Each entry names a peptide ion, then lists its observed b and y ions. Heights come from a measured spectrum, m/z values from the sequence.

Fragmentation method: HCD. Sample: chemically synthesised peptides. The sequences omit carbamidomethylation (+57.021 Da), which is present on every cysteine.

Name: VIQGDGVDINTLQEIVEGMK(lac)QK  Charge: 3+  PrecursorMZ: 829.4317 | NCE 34
147.113 → 9 "y1"
213.160 → 32 "b2"
275.171 → 20 "y2"
341.218 → 21 "b3"
398.240 → 3 "b4"
475.287 → 46 "y3"
513.267 → 10 "b5"
570.288 → 6 "b6"
606.328 → 16 "y4"
663.349 → 100 "y5"
669.357 → 17 "b7"
784.384 → 26 "b8"
792.392 → 81 "y6"
891.460 → 97 "y7"
897.468 → 20 "b9"
987.514 → 3 "y17^2"
1004.544 → 39 "y8"
1011.511 → 10 "b10"
1112.558 → 17 "b11"
1133.587 → 38 "y9"
1225.642 → 7 "b12"
1261.646 → 30 "y10"
1374.730 → 6 "y11"
1475.777 → 3 "y12"
1482.743 → 7 "b14"
1589.820 → 6 "y13"

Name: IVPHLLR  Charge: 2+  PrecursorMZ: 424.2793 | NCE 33
175.119 → 21 "y1"
213.160 → 7 "b2"
269.677 → 67 "y4^2"
288.203 → 10 "y2"
318.203 → 52 "y5^2"
367.737 → 2 "y6^2"
401.287 → 42 "y3"
538.346 → 41 "y4"
635.399 → 100 "y5"
734.467 → 2 "y6"

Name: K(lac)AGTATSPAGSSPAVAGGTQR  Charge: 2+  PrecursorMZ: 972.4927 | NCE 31
175.119 → 7 "y1"
272.160 → 69 "b2"
303.178 → 4 "y2"
329.182 → 7 "b3"
404.225 → 5 "y3"
430.230 → 30 "b4"
461.247 → 8 "y4"
501.267 → 8 "b5"
518.268 → 27 "y5"
589.305 → 26 "y6"
602.314 → 3 "b6"
628.323 → 20 "y14^2"
678.344 → 5 "b15^2"
688.374 → 13 "y7"
856.464 → 43 "y9"
943.496 → 24 "y10"
1001.490 → 5 "b11"
1030.528 → 15 "y11"
1087.549 → 16 "y12"
1255.639 → 100 "y14"
1256.612 → 55 "b14"
1342.671 → 25 "y15"
1443.719 → 22 "y16"
1672.825 → 4 "y19"

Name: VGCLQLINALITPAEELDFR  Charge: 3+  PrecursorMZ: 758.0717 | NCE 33
157.097 → 1 "b2"
175.119 → 6 "y1"
317.128 → 12 "b3"
322.187 → 58 "y2"
430.212 → 4 "b4"
437.214 → 5 "y3"
488.740 → 20 "y8^2"
539.264 → 5 "y9^2"
550.298 → 7 "y4"
558.270 → 8 "b5"
671.354 → 13 "b6"
679.341 → 11 "y5"
784.439 → 10 "b7"
808.384 → 17 "y6"
879.421 → 21 "y7"
898.482 → 9 "b8"
969.519 → 31 "b9"
976.473 → 100 "y8"
1077.521 → 40 "y9"
1082.603 → 10 "b10"
1190.605 → 20 "y10"
1303.689 → 2 "y11"
1374.726 → 1 "y12"
1488.769 → 1 "y13"